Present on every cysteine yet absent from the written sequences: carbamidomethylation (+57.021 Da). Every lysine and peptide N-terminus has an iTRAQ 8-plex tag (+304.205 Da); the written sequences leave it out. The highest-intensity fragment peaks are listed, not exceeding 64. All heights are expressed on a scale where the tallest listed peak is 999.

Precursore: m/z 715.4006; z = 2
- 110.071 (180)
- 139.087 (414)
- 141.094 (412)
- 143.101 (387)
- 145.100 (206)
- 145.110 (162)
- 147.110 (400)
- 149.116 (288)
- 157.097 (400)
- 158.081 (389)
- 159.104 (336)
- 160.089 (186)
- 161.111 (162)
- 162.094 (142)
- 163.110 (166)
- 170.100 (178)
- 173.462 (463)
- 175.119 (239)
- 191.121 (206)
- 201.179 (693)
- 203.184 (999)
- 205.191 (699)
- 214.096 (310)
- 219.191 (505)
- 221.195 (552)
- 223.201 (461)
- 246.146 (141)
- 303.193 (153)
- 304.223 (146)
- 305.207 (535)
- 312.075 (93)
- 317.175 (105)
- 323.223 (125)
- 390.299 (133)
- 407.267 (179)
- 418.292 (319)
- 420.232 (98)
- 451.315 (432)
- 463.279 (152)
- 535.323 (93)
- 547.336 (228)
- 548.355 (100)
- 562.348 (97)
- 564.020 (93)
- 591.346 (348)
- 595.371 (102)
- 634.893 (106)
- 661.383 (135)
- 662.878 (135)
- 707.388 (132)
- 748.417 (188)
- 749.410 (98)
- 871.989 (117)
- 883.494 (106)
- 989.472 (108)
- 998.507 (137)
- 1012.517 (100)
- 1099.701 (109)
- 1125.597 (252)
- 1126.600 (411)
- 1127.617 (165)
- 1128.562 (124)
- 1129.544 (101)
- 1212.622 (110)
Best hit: LENSSGSK
How sure: low
Close rivals: IENSSGSK [low]
The sequence fits with Ile and with Leu.
Annotation for the leading candidate:
451.32 → y1
595.37 → y3
883.49 → y6
1012.52 → y7
418.29 → b1
547.34 → b2
661.38 → b3
748.42 → b4
390.30 → a1

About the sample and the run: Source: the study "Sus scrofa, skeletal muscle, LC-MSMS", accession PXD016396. The sample was obtained from Sus scrofa domesticus. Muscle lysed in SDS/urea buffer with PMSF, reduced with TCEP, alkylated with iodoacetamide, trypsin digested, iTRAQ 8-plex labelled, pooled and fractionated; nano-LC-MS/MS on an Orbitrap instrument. Sample conditions: run type: fraction series; strain: Duroc x Landrace x Large White crossbred; material: longissimus dorsi skeletal muscle; multiplexed diets: control (1.31% lysine), lysine deficiency (0.83% lysine), lysine rescue, pooled reference; fraction: 8. Digestion enzyme: trypsin. Fragment spectra were generated by HCD and measured on Orbitrap Fusion.